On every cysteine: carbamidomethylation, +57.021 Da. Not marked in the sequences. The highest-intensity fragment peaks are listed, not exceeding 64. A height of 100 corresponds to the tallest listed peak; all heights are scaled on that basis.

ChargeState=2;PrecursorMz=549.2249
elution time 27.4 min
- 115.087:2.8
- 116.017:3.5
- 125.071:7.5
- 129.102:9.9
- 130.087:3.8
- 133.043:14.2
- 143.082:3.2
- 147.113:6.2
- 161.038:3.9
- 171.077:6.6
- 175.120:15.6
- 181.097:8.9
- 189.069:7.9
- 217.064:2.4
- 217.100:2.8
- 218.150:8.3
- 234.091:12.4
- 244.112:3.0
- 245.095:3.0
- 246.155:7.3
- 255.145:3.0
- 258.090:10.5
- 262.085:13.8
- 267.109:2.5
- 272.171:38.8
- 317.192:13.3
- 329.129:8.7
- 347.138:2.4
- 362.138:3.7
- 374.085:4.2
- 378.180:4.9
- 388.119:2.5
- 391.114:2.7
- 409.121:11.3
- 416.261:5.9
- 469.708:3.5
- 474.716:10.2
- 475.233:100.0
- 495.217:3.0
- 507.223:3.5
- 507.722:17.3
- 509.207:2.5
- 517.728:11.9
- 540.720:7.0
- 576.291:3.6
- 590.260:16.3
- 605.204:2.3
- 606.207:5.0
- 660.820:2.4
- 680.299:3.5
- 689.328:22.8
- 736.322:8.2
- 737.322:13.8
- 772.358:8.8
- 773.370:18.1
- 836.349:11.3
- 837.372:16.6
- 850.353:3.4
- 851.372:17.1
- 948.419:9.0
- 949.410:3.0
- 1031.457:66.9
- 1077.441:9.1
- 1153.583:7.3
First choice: CTM[+15.9949]VDPCAK
Probability correct: 99%
Molecular formula: C42H72N12O16S3
Monoisotopic mass: 1096.4351 Da
Precursor error: +0.1 ppm
Neutral mass: 1096.435 Da
Order not shown by the fragments: C1-T2
Peaks accounted for:
- 115.087:2.8 n/a
- 116.017:3.5 n/a
- 125.071:7.5 n/a
- 129.102:9.9 y1-H2O
- 130.087:3.8 y1-NH3
- 133.043:14.2 a1
- 143.082:3.2 n/a
- 147.113:6.2 y1
- 161.038:3.9 n/a
- 171.077:6.6 n/a
- 175.120:15.6 n/a
- 181.097:8.9 n/a
- 189.069:7.9 n/a
- 217.064:2.4 n/a
- 217.100:2.8 n/a
- 218.150:8.3 y2
- 234.091:12.4 a2
- 244.112:3.0 n/a
- 245.095:3.0 n/a
- 246.155:7.3 n/a
- 255.145:3.0 n/a
- 258.090:10.5 n/a
- 262.085:13.8 b2
- 267.109:2.5 n/a
- 272.171:38.8 n/a
- 317.192:13.3 n/a
- 329.129:8.7 internal-PCA
- 347.138:2.4 n/a
- 362.138:3.7 internal-M[+15.9949]VD
- 374.085:4.2 n/a
- 378.180:4.9 y3
- 388.119:2.5 n/a
- 391.114:2.7 b3-H2O
- 409.121:11.3 b3
- 416.261:5.9 n/a
- 469.708:3.5 n/a
- 474.716:10.2 n/a
- 475.233:100.0 y4
- 495.217:3.0 n/a
- 507.223:3.5 n/a
- 507.722:17.3 n/a
- 509.207:2.5 n/a
- 517.728:11.9 n/a
- 540.720:7.0 n/a
- 576.291:3.6 n/a
- 590.260:16.3 y5
- 605.204:2.3 b5-H2O
- 606.207:5.0 n/a
- 660.820:2.4 n/a
- 680.299:3.5 n/a
- 689.328:22.8 y6
- 736.322:8.2 n/a
- 737.322:13.8 n/a
- 772.358:8.8 n/a
- 773.370:18.1 n/a
- 836.349:11.3 n/a
- 837.372:16.6 n/a
- 850.353:3.4 n/a
- 851.372:17.1 n/a
- 948.419:9.0 n/a
- 949.410:3.0 n/a
- 1031.457:66.9 n/a
- 1077.441:9.1 n/a
- 1153.583:7.3 n/a
Likely co-fragmented peptide: M[+15.9949]PNCCVAAR, 2+, precursor 547.73. Ions: y1 = 175.120; b2 = 245.095; y2 = 246.155; y3 = 317.192; y4 = 416.261; y5 = 576.291; y6 = 736.322

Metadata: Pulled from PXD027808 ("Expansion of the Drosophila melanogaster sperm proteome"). The analysed material came from Drosophila melanogaster. Recorded for this sample: strain: w1118; material: sperm from seminal vesicles; time: 7 days old; medium: cornmeal medium. Peptides were produced with trypsin as the protease. Acquired on Q Exactive.